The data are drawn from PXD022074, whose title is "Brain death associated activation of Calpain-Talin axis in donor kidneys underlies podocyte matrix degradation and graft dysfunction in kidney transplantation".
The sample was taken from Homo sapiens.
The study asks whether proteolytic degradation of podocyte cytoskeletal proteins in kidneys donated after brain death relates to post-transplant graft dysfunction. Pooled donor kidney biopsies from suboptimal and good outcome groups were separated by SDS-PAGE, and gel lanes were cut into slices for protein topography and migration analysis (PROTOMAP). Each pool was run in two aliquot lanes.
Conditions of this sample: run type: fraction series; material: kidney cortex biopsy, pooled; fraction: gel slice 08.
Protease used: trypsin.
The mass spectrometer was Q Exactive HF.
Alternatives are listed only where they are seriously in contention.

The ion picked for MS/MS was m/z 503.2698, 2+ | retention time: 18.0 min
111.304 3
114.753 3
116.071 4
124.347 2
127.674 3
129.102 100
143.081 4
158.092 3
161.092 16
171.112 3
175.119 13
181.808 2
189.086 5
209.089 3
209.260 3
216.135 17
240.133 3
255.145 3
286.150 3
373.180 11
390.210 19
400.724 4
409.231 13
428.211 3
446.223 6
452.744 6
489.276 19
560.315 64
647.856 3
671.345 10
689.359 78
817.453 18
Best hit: TSKEAVSQR
Confidence in the match: secure
Also possible: nothing close
Modifications: none | Elemental formula: C40H72N14O16 | Calculated monoisotopic mass: 1004.5251 Da | Precursor mass error: -0.0 ppm | Explained intensity: 69% | Bonds covered: 7 of 8 | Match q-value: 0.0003 | Source protein: AP-2 complex subunit alpha-2 (AP2A2, O94973) | Residues: 922-930 | Observed mass: 1004.525 Da
Ion assignments:
* 158.092 = y1-NH3
* 161.092 = a2
* 171.112 = internal AV
* 175.119 = y1
* 189.086 = b2
* 216.135 = internal SK
* 286.150 = y2-NH3
* 373.180 = y3-NH3
* 390.210 = y3
* 409.231 = y7²⁺
* 428.211 = b4-H2O
* 446.223 = b4
* 452.744 = y8²⁺
* 489.276 = y4
* 560.315 = y5
* 671.345 = y6-H2O
* 689.359 = y6
* 817.453 = y7